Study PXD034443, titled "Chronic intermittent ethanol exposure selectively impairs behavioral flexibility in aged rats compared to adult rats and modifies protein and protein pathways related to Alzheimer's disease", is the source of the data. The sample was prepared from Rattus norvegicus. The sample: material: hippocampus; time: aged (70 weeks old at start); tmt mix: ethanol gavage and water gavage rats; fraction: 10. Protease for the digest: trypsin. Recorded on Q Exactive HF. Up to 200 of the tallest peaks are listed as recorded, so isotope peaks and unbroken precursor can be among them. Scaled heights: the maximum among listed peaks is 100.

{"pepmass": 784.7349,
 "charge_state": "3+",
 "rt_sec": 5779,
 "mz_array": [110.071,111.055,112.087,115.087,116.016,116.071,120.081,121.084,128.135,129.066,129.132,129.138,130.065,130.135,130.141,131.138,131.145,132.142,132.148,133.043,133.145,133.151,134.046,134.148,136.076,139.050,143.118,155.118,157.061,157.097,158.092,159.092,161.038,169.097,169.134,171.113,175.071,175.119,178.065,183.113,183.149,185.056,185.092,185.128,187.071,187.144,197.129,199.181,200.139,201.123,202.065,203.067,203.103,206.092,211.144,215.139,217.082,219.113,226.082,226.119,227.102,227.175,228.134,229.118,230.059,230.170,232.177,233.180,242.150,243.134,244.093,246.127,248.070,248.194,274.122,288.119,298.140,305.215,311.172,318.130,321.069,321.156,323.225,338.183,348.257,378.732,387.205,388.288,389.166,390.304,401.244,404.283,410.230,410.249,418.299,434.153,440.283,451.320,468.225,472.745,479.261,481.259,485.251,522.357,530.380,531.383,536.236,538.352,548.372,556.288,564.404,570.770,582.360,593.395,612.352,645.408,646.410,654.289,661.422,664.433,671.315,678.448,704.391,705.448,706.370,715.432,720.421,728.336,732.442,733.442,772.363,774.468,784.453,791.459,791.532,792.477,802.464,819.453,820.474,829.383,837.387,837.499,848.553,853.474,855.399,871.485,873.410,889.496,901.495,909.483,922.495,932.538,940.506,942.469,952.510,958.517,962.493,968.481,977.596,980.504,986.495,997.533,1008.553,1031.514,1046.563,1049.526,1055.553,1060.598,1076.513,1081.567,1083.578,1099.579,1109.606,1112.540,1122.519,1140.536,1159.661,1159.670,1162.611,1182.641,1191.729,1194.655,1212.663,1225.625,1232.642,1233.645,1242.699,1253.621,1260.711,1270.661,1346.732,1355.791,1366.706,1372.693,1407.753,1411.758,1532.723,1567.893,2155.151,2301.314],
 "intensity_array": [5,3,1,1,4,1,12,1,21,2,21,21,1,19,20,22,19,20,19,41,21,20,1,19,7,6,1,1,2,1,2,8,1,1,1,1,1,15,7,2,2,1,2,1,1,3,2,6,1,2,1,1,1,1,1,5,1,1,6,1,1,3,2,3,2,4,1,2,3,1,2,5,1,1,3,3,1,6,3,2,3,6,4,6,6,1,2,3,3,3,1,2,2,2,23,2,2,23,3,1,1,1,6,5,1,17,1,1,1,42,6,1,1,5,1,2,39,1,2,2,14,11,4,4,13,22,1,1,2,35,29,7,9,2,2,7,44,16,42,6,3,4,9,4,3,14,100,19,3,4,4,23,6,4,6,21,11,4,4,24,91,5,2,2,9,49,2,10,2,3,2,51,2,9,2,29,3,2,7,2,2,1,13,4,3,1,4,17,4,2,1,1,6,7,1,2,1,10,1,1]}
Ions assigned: 175.119 y1, 338.183 y2, 485.251 y3, 556.288 y4, 671.315 y5, 772.363 y6, 873.410 y7, 986.495 y8, 1099.579 y9, 1212.663 y10, 1372.693 y11, 1532.723 y12, 418.299 b1, 531.383 b2, 646.410 b3, 733.442 b4, 820.474 b5, 980.504 b6, 1140.536 b7, 1253.621 b8, 1366.706 b9, 158.092 y1-NH3, 321.156 y2-NH3, 468.225 y3-NH3, 654.289 y5-NH3, 855.399 y7-H2O, 968.481 y8-H2O, 1081.567 y9-H2O, 1194.655 y10-H2O, 715.432 b4-H2O, 802.464 b5-H2O, 962.493 b6-H2O, 1122.519 b7-H2O, 390.304 a1, 705.448 a4, 792.477 a5, 952.510 a6, 1112.540 a7, 1225.625 a8, 157.061 int(SS-H2O), 175.071 int(SS), 185.056 int(DS-H2O), 185.092 int(TT-H2O), 187.071 int(DA), 187.144 int(IT-CO), 197.129 int(IT-H2O), 199.181 int(LL-CO), 201.123 int(LD-CO), 203.067 int(DS), 203.103 int(TT), 215.139 int(IT), 217.082 int(TD), 219.113 int(AF), 227.175 int(LL), 229.118 int(LD), 230.059 int(SC[Carbamidomethyl]-H2O), 246.127 int(C[Carbamidomethyl]L-CO), 248.070 int(SC[Carbamidomethyl]), 274.122 int(C[Carbamidomethyl]L), 288.119 int(TDA), 318.130 int(TTD), 321.069 int(C[Carbamidomethyl]C[Carbamidomethyl]), 387.205 int(C[Carbamidomethyl]LL), 389.166 int(TTDA), 434.153 int(C[Carbamidomethyl]C[Carbamidomethyl]L), 112.087 imm R-NH3, 120.081 imm F, 133.043 imm C(cam), 136.076 imm Y, 305.215 cleaved tag, 128.135 tag reporter, 129.132 tag reporter, 129.138 tag reporter, 130.135 tag reporter, 130.141 tag reporter, 131.138 tag reporter, 131.145 tag reporter, 132.142 tag reporter, 132.148 tag reporter, 133.145 tag reporter, 133.151 tag reporter, 134.148 tag reporter, 121.084 imm F iso1, 134.046 imm C(cam) iso1
Best hit: [TMTpro]-ILDSSC[Carbamidomethyl]C[Carbamidomethyl]LLITTDAFYR
Posterior probability: 99%
Mods: a TMTpro tag on the N-terminus, carbamidomethylation on C6 and carbamidomethylation on C7; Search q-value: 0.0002; Protein's organism: Rattus norvegicus; Order taken from the database: none